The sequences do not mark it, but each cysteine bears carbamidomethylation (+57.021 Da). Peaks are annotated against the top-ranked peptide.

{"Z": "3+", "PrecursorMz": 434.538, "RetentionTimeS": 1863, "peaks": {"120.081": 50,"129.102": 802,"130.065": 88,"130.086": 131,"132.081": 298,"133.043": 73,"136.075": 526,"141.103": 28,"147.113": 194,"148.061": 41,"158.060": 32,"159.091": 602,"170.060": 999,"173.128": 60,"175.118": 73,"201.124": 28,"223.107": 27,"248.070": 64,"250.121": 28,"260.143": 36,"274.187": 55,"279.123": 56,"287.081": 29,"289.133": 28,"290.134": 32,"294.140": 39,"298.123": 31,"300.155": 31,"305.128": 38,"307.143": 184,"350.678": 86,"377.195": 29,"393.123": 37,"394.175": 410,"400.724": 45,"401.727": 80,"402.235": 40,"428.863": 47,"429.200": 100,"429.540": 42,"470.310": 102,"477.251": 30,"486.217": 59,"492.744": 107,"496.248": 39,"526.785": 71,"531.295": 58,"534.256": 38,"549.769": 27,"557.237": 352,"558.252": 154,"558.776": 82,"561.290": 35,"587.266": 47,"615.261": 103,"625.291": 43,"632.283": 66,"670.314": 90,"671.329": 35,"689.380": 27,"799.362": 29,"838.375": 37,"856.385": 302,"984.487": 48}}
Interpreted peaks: 129.102: y1-H2O; 130.086: y1-NH3; 133.043: C(cam) immonium; 136.075: Y immonium; 147.113: y1; 159.091: W immonium; 248.070: int. SC; 260.143: int. MK; 279.123: y4^2; 289.133: y2-H2O; 290.134: a2; 300.155: int. GEL; 307.143: y2; 394.175: y3; 428.863: precursor-NH3^3; 486.217: b4-NH3; 492.744: y8^2; 557.237: y4; 615.261: b5-NH3; 632.283: b5; 799.362: y6; 838.375: y7-H2O; 856.385: y7; 984.487: y8
Ranked matches:
- WMKGELYSCK (99%)
Monoisotopic mass: 1300.5944 Da
Explained intensity: 57%
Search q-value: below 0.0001
Residues the ladder does not order: W1-M2

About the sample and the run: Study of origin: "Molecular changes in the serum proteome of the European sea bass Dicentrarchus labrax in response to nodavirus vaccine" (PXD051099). Taxonomy: Dicentrarchus labrax. Sample conditions: material: blood serum. The proteins were cleaved with trypsin. The instrument used was Orbitrap Exploris 480.